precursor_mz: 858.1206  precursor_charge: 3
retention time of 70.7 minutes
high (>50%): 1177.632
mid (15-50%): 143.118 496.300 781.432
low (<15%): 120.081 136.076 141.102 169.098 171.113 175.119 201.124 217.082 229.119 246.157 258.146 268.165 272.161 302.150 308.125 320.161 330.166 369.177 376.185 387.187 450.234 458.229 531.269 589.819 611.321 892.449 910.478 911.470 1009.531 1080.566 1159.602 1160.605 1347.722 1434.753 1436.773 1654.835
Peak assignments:
175.119  y1
246.157  y2
496.300  y4
611.321  y5
781.432  y7
910.478  y8
1009.531  y9
1080.566  y10
1177.632  y11
1347.722  y13
1434.753  y14
1654.835  y16
171.113  b2
272.161  b3
387.187  b4
892.449  y8-H2O
1159.602  y11-H2O
1160.605  y11-NH3
369.177  b4-H2O
143.118  a2
141.102  int. PA-CO
169.098  int. PA
201.124  int. TV
217.082  int. TD
229.119  int. DI
258.146  int. TVG
268.165  int. GLP
302.150  int. AFT-H2O
308.125  int. GYS
320.161  int. AFT
330.166  int. ITD
120.081  imm. F
136.076  imm. Y
ID: GITDIAFTVGYSGLPAVEGLDLHAR
Match confidence: very strong
Alternative assignments: nothing close
Modified residues: none | Molecular formula: C116H182N30O36 | Calculated monoisotopic mass: 2571.3333 Da | Intensity explained: 95% | Bonds covered: 15 of 24 | Residues the ladder does not order: G1-I2, I5-V9, G10-Y11, G13-L14, G19-L20, L22-H23

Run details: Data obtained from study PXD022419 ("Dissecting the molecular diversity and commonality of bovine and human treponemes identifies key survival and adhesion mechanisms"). Sample conditions: organism: Treponema pedis; material: cell pellet. The digesting enzyme was trypsin. The data come from Q Exactive.